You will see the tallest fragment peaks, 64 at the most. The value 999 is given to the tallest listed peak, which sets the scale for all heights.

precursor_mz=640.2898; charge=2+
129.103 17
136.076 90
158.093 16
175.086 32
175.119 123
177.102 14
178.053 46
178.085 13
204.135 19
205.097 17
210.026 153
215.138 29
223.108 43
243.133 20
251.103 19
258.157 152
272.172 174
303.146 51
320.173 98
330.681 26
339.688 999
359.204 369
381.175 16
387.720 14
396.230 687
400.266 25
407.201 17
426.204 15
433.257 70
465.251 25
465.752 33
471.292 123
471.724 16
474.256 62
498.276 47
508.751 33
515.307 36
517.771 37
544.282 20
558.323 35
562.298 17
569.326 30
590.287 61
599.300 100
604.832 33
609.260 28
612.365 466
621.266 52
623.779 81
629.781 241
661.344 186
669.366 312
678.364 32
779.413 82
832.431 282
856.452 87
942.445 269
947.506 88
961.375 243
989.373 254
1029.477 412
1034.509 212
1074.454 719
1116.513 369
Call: YSSC[Trioxidation]LYRSPR
Conf.: 90%
Mods: trioxidation on C4
Elemental formula: C53H82N16O19S
Monoisotopic mass: 1278.5663 Da
Mass error: -1.0 ppm
Share of listed intensity explained: 48%
Bond coverage: 9 of 9
Precursor neutral mass: 1278.565 Da
Residues the ladder does not order: none
Matched peaks:
175.119 y1 +R
272.172 y2 +P
359.204 y3 +S
515.307 y4 +R
678.364 y5 +Y
339.688 y5^2
396.230 y6^2 +L
942.445 y7 +C[Trioxidation]
471.724 y7^2
1029.477 y8 +S
1116.513 y9 +S
251.103 b2 +YS
158.093 y1-NH3
498.276 y4-NH3
661.344 y5-NH3
330.681 y5-H2O^2
387.720 y6-NH3^2
223.108 a2
320.173 internal-YR
407.201 internal-YRS
433.257 internal-LYR
136.076 imm Y

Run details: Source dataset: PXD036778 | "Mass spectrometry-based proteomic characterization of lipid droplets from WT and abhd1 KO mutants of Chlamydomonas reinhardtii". The sample under study is from Chlamydomonas reinhardtii. Sample details: material: isolated lipid droplets; treatment: nitrogen starvation; genotype: abhd1-1 knockout. Digestion: trypsin. These spectra were measured on Q Exactive HF.